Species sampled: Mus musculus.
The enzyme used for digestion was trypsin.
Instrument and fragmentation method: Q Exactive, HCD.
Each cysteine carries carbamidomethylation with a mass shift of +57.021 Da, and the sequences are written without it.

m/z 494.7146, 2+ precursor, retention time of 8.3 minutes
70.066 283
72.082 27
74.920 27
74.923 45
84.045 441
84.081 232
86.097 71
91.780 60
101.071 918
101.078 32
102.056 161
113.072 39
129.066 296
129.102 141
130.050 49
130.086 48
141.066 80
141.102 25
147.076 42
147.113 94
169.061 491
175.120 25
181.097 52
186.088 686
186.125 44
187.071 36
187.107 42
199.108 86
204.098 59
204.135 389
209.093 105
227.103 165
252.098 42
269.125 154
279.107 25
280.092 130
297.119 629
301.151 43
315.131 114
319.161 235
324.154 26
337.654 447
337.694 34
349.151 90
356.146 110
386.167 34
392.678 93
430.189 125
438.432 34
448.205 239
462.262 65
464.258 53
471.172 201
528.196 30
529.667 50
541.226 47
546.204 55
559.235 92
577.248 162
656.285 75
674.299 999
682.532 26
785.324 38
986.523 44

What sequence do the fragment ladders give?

The precursor ion at m/z 494.7146 carries charge 2+, so its neutral mass is 987.415 Da.

Reading from the C-terminal end, the y series starts at water plus a proton (19.018):
y1 147.113: +128.095 = K
y2 204.135: +57.022 = G
y3 319.161: +115.026 = D
y4 448.205: +129.044 = E
y5 577.248: +129.043 = E
y6 674.299: +97.051 = P
MH+ minus the last y ion: 314.12 = maybe Q + W; order not shown

b ions in order from the N-terminus, measured from a proton (1.007):
b? 187.071: +186.064 = maybe W, or A + D, or E + G; order not shown
b? 315.131: +128.060 = Q
b? 541.226: +226.095 = maybe E + P; order not shown

These singly charged ions give only part of the sequence: (186.064 Da)QPEEDGK.

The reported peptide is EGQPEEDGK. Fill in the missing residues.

186.064 Da is EG, whose residues add up to 186.064.
Peptide mass: 987.415 Da (calculated).

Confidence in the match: 0.99
Peak annotations:
  147.113 y1
  204.135 y2
  319.161 y3
  448.205 y4
  577.248 y5
  674.299 y6
  337.654 y6++
  430.189 y8++
  187.071 b2
  315.131 b3
  541.226 b5
  129.102 y1-H2O
  130.086 y1-NH3
  186.125 y2-H2O
  187.107 y2-NH3
  301.151 y3-H2O
  559.235 y5-H2O
  656.285 y6-H2O
  785.324 y7-NH3
  392.678 y7-H2O++
  169.061 b2-H2O
  297.119 b3-H2O
  102.056 a1
  186.088 int. GQ
  199.108 int. PE-CO
  209.093 int. PE-H2O
  227.103 int. PE
  356.146 int. PEE
  471.172 int. PEED
  528.196 int. PEEDG
  70.066 Imm-P
  84.045 Imm-E-H2O
  84.081 Imm-K-NH3
  101.071 Imm-Q